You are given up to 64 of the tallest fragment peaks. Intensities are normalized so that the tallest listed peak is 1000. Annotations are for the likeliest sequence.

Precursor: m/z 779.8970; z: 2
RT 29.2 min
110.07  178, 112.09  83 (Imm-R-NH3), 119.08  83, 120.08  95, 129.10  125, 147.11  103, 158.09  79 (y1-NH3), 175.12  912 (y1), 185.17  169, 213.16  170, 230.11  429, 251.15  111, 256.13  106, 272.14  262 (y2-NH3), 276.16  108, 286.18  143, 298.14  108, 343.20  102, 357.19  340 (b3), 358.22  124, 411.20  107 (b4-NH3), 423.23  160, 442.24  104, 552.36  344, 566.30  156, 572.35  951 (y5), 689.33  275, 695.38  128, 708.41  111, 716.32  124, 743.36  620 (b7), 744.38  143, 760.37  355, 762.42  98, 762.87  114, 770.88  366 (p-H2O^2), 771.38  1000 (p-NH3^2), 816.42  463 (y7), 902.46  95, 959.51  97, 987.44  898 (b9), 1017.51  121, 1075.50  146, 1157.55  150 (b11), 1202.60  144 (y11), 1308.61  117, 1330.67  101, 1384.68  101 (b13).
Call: RAEAISDEDVAINR
Assignment confidence: 0.90
Elemental formula: C63H107N21O25; Calculated mass: 1557.7747 Da; Share of listed intensity explained: 57%; Backbone bonds with an ion: 5 of 13; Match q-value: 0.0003; Protein match: Methylthioribose-1-phosphate isomerase (mtnA, Q1CYL4); Precursor neutral mass: 1557.779 Da

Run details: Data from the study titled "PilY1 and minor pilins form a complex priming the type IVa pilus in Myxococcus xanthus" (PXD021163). Organism of origin: Myxococcus xanthus DK 1622. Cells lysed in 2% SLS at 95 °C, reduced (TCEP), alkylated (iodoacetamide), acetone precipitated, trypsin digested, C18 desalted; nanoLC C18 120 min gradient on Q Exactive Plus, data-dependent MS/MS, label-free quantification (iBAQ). Recorded for this sample: strain: DK1622 derivative. enzyme=trypsin.